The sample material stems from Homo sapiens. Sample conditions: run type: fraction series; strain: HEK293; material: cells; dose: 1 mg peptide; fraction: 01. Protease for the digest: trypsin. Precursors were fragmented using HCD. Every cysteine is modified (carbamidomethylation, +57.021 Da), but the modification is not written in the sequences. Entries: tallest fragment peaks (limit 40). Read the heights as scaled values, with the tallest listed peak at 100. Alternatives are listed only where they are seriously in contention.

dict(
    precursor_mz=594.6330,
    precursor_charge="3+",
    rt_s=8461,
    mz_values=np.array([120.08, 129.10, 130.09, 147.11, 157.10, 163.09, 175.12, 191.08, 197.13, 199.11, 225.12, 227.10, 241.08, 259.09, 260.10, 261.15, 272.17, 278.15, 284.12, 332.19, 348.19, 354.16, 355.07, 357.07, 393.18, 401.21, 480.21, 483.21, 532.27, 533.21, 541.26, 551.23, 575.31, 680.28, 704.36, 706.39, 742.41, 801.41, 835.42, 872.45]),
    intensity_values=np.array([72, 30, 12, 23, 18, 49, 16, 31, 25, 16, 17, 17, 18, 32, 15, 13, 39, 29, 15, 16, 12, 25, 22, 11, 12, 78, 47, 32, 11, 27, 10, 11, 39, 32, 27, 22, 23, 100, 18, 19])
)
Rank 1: (+43.01)-FMQTFVLAPEGSVANK
Confidence: 99%
Modifications: carbamylation on the N-terminus
Mass error: -2.6 ppm
Bond coverage: 9 of 15
Source protein: Ras GTPase-activating protein-binding protein 1 (G3BP1, Q13283)
Order taken from the database: M2-T4, F5-L7, G11-V13
Peak annotations: 801.41 -> y8; 401.21 -> y8++; 120.08 -> imm F; 163.09 -> a1; 575.31 -> y6; 680.28 -> b5-H2O; 191.08 -> b1; 129.10 -> y1-H2O; 533.21 -> b4-H2O; 704.36 -> y7; 147.11 -> y1; 872.45 -> y9; 227.10 -> int PE; 199.11 -> int PE-CO; 332.19 -> y3; 260.10 -> int MQ; 284.12 -> int PEG; 261.15 -> y2; 130.09 -> y1-NH3; 348.19 -> int TFV; 551.23 -> b4; 541.26 -> int PEGSVA